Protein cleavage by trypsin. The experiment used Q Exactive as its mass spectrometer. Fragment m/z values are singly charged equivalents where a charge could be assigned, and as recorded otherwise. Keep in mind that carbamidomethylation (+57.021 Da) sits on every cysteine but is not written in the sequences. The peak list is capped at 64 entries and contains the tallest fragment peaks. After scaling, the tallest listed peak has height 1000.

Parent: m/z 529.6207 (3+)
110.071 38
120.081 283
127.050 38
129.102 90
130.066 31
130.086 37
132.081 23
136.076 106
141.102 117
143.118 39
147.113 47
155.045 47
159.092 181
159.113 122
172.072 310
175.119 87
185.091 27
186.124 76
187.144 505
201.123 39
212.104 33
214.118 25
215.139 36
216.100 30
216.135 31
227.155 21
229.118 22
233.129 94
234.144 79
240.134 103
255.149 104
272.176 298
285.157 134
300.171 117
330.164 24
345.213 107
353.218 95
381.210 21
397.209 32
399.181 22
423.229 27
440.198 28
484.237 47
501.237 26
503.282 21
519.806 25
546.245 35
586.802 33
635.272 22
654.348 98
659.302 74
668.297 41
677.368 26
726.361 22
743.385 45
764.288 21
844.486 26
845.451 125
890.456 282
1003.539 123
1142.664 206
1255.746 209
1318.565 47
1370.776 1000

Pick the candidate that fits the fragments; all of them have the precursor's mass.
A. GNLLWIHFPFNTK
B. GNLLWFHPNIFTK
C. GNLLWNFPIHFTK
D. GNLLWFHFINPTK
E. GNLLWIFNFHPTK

(E)
Number of matched b and y ions: 5 for A, 4 for B, 4 for C, 5 for D and 8 for E.

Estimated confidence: 99%
Annotated peaks:
y1 +K 147.113
y3 +PT 345.213
y6 +NFH 743.385
y7 +F 890.456
y8 +I 1003.539
b2 +GN 172.072
b3 +L 285.157
b7 844.486
y1-18 129.102
y1-17 130.086
y4-17^2+ 233.129
y6-17 726.361
y9-17^2+ 586.802
b2-17 155.045
b4-17 381.210
int. NFH 399.181
int. FNFH 546.245
immonium H 110.071
immonium F 120.081
immonium W 159.092